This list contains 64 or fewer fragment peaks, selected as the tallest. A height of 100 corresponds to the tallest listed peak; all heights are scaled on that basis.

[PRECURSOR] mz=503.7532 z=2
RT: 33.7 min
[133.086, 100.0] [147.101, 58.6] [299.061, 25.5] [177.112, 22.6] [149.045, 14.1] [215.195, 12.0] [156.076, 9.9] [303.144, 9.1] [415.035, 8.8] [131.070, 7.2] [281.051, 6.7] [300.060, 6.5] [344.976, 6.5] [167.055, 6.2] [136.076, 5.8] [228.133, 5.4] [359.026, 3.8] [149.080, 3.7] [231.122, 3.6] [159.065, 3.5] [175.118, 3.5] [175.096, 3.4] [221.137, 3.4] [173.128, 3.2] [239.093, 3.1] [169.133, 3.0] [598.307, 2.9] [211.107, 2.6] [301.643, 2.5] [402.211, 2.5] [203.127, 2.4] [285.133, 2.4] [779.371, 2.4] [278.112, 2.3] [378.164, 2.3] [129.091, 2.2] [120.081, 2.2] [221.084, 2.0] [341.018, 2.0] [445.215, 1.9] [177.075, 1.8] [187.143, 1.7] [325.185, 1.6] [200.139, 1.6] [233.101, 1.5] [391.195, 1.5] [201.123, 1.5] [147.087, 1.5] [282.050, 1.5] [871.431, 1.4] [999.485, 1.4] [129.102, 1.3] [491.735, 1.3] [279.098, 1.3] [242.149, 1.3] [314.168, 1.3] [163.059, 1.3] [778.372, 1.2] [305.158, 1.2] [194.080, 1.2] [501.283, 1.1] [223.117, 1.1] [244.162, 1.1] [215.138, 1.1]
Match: VQYDVVFH (confidence 85%); alternatively anything else (confidence 15%)
Modified residues: none | Order not shown by the fragments: V1-Q2
Peaks accounted for: {"imm. F": 120.081, "imm. Y": 136.076, "y(1)+": 156.076, "a(2)+": 200.139, "b(2)-NH3+": 211.107, "b(2)+": 228.133, "y(2)-H2O+": 285.133, "y(2)+": 303.144, "b(3)+": 391.195, "y(3)+": 402.211, "y(7)-H2O++": 445.215, "y(4)+": 501.283, "y(6)+": 779.371}

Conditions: The enzyme used for digestion was trypsin. The instrument in this experiment was Q Exactive HF; ions were fragmented by HCD.